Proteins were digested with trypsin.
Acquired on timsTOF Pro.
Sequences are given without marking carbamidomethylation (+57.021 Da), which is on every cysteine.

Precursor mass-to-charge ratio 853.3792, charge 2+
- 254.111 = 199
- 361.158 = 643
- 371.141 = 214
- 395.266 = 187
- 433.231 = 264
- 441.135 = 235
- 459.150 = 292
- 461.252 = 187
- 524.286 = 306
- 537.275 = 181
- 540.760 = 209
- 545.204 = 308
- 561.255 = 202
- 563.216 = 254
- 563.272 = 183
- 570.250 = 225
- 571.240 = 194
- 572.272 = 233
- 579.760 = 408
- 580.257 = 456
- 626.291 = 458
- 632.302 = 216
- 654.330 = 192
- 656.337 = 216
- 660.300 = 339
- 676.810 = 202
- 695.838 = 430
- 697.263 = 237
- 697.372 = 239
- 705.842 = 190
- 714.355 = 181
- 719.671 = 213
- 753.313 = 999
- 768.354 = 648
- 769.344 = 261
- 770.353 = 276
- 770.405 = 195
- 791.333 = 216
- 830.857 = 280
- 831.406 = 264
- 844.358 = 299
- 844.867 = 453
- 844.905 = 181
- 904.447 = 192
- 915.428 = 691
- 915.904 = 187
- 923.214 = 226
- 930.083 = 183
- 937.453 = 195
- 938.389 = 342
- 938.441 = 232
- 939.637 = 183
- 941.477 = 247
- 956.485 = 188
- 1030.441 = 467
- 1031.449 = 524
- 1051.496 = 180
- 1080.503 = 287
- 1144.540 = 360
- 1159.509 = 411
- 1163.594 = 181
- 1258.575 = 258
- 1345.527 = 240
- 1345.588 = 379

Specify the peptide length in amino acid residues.
Residues: 14.

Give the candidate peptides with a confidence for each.
SLCSDLDFDEYSVR
Probability: 0.99

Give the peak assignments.
y4 524.286; y6 768.354; y7 915.428; y8 1030.441; y9(2+) 572.272; y10 1258.575; y11 1345.588; y12(2+) 753.313; b3 361.158; b5 563.216; b7 791.333; b8 938.389; b11 1345.527; y9-H2O(2+) 563.272; b5-H2O 545.204; p-H2O(2+) 844.358; p-NH3(2+) 844.867; y8+i 1031.449

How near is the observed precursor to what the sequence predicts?
Theoretical m/z = 853.3723, thus error = +8.0 ppm.

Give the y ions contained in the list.
y4, y6, y7, y8, y9, y10, y11 and y12.

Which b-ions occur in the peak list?
b3, b5, b7, b8 and b11.

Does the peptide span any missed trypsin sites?
No missed sites.